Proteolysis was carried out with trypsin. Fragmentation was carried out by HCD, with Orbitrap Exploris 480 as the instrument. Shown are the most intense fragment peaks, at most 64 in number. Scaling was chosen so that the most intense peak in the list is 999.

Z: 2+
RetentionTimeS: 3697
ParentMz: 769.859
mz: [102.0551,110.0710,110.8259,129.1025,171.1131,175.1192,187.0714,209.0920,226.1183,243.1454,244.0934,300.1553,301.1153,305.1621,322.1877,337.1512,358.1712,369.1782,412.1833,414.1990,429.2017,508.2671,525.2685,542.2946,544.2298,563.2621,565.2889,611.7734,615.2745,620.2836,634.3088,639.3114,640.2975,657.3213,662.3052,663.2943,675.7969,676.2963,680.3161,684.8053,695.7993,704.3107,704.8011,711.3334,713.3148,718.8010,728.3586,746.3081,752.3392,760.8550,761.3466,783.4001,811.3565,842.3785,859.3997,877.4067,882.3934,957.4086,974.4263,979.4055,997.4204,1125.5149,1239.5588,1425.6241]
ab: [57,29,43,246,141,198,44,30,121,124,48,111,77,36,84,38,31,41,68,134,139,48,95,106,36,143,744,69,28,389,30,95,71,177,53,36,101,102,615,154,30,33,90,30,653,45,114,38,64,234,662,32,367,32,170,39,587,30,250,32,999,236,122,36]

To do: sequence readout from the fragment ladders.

Neutral mass 1537.703 Da (precursor m/z 769.859, 2+).

y ladder, read from the C-terminal end, beginning with water plus a proton (19.018):
y1 175.1192: +156.1014 = R
y2 322.1877: +147.0685 = F
y3 508.2671: +186.0794 = W
y4 565.2889: +57.0218 = G
y5 680.3161: +115.0272 = D
y6 811.3565: +131.0404 = M
y7 882.3934: +71.0369 = A
y8 997.4204: +115.0270 = D
y9 1125.5149: +128.0945 = K
y10 1239.5588: +114.0439 = N
y ion 1425.6241: +186.0653 = a gap consistent with W, or A + D, or E + G
Whole peptide (MH+) minus the last y ion: 113.09 = L/I

b ladder from the N-terminus, baseline proton = 1.007:
b2 171.1131: +170.1058 = a gap consistent with A + V, or G + L/I
b3 300.1553: +129.0422 = E
b4 414.1990: +114.0437 = N
b5 542.2946: +128.0956 = K
b6 657.3213: +115.0267 = D
b7 728.3586: +71.0373 = A
b8 859.3997: +131.0411 = M
b9 974.4263: +115.0266 = D

The complement of y 1425.6241 lies 57.02 from b 171.1131: G

Sequence matched: IGENKDAMDGWFR (theoretical mass 1537.698 Da). The ladders do not distinguish L from I.

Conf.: 99%
Peaks accounted for:
175.12	y1
322.19	y2
508.27	y3
565.29	y4
680.32	y5
811.36	y6
882.39	y7
997.42	y8
1125.51	y9
563.26	y9^2+
1239.56	y10
620.28	y10^2+
684.81	y11^2+
1425.62	y12
713.31	y12^2+
171.11	b2
300.16	b3
414.20	b4
542.29	b5
657.32	b6
728.36	b7
859.40	b8
974.43	b9
305.16	y2-NH3
662.31	y5-H2O
663.29	y5-NH3
979.41	y8-H2O
611.77	y10-NH3^2+
675.80	y11-H2O^2+
676.30	y11-NH3^2+
704.31	y12-H2O^2+
704.80	y12-NH3^2+
525.27	b5-NH3
639.31	b6-H2O
640.30	b6-NH3
711.33	b7-NH3
842.38	b8-NH3
957.41	b9-NH3
760.86	parent-H2O^2+
761.35	parent-NH3^2+
187.07	internal GE
243.15	internal NK
244.09	internal EN
301.12	internal GEN
358.17	internal NKD
102.06	immonium E